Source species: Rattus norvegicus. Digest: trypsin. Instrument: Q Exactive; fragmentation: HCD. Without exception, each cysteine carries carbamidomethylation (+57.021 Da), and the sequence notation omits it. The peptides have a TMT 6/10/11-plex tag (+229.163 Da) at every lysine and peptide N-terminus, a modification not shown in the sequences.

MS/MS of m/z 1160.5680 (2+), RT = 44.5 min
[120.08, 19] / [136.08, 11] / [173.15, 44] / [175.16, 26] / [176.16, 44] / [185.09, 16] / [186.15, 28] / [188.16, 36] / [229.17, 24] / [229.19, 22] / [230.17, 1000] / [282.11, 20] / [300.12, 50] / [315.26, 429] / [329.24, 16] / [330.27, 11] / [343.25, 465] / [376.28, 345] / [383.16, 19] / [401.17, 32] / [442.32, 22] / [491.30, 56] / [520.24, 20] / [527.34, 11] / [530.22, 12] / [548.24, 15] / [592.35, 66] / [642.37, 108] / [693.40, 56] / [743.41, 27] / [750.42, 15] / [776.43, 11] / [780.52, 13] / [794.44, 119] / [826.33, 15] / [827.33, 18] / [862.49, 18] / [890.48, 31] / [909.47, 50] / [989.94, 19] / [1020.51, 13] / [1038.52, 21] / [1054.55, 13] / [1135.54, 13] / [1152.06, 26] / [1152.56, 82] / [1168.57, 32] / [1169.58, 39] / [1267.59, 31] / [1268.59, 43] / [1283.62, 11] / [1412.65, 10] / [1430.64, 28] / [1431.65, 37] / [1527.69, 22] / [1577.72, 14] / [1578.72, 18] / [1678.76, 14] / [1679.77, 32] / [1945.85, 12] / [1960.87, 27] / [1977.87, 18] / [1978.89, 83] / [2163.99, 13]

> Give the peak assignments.
y1 376.28, y2 491.30, y3 592.35, y4 693.40, y5 794.44, y6 909.47, y7 1038.52, y8 1152.56, y9 1267.59, y10 1430.64, y11 1577.72, y12 1678.76, y15 1977.87, b1 343.25, b3 527.34, b4 642.37, b5 743.41, b6 890.48, b8 1168.57, y5-H2O 776.43, y7-H2O 1020.51, y10-H2O 1412.65, a1 315.26, a6 862.49, p-NH3^2+ 1152.06, int PS 185.09, int PSD-H2O 282.11, int PSD 300.12, int PSDT 401.17, int PSDTF 548.24, F immonium 120.08, Y immonium 136.08, cleaved tag 230.17, b8 M+1 1169.58, y9 M+1 1268.59, y10 M+1 1431.65, y11 M+1 1578.72

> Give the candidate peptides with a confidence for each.
1) IPSDTFYDNEDTTTDK - 99%

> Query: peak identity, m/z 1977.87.
Identity of m/z 1977.87: y15 - the last 15 residues (PSDTFYDNEDTTTDK), charge 1+.

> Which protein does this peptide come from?
Dystroglycan 1 (Dag1, F1M8K0), residues 516 to 531; number of other genes with the same peptide: 1.